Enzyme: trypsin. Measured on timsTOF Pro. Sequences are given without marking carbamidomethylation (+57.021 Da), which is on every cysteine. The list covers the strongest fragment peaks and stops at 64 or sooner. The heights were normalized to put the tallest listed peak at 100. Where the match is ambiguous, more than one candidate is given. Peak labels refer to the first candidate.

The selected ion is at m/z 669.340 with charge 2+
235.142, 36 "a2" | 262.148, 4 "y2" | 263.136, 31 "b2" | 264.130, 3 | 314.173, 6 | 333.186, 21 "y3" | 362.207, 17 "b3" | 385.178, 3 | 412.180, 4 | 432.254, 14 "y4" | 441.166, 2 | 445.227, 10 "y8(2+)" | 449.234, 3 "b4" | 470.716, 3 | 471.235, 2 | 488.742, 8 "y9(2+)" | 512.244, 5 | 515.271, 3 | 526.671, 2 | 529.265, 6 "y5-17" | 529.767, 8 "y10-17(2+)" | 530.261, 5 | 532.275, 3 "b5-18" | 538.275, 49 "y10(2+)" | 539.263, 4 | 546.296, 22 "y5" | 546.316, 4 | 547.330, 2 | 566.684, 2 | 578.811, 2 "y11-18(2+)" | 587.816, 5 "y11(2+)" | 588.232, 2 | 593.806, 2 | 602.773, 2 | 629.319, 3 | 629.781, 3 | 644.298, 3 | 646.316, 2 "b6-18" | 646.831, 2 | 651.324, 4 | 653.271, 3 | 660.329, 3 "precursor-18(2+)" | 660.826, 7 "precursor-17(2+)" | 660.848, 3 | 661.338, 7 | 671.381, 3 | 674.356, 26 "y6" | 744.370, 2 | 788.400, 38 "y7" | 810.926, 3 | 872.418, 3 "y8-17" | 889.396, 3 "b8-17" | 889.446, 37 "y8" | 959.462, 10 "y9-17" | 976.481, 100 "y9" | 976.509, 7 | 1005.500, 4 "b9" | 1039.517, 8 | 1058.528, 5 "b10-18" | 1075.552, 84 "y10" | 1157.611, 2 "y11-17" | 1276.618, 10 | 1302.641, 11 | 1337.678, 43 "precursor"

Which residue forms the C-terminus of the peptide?
Arginine (R).

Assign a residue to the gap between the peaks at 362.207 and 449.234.
Gap of 87.027 observed, consistent with residue mass 87.032 for serine (S).

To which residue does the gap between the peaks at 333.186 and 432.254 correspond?
They sit 99.068 apart, and that matches valine (V) (residue mass 99.068).

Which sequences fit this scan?
1) YVVSTNQNVASR - 99%

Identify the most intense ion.
That peak, m/z 976.481, is y9: the last 9 residues (STNQNVASR), charge 1+.

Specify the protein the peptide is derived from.
TonB-dependent receptor (CCNA_02910, A0A0H3CBS1), residues 794 to 805.